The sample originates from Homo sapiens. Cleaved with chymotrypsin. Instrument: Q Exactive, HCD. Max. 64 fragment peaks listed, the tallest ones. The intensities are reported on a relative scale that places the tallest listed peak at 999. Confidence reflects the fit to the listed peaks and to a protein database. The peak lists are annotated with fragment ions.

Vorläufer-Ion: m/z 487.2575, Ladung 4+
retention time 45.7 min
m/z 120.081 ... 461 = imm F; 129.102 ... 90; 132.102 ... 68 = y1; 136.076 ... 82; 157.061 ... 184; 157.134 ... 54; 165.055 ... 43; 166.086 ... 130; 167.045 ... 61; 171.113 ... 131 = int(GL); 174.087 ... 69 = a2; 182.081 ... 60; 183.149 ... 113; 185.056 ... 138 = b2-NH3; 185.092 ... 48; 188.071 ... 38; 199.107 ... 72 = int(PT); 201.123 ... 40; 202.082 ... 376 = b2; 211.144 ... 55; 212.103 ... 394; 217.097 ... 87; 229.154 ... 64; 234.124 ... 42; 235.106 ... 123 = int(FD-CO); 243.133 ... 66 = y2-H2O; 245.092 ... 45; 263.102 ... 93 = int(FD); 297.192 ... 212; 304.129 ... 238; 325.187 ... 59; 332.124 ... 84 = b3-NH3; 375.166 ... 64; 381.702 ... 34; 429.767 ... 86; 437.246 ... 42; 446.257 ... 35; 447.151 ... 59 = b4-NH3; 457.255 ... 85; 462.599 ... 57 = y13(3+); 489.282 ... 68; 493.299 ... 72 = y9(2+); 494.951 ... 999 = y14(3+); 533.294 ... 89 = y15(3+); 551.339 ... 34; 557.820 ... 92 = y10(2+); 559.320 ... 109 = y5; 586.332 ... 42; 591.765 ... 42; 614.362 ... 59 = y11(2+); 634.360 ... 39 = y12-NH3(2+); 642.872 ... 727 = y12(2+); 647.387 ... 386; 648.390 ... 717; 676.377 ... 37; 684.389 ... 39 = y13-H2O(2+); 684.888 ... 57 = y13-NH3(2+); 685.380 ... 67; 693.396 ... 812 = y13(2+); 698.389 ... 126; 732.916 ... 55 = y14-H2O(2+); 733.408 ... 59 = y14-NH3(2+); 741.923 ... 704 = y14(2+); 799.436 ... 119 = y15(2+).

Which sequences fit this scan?
SNFDPTGLERAAKAAREL
Certainty: 99%
Could also be: none in contention

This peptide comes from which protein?
ATPase family AAA domain-containing protein 3A (ATAD3A, Q9NVI7), residues 48 to 65 (other genes whose proteins hold it: 1).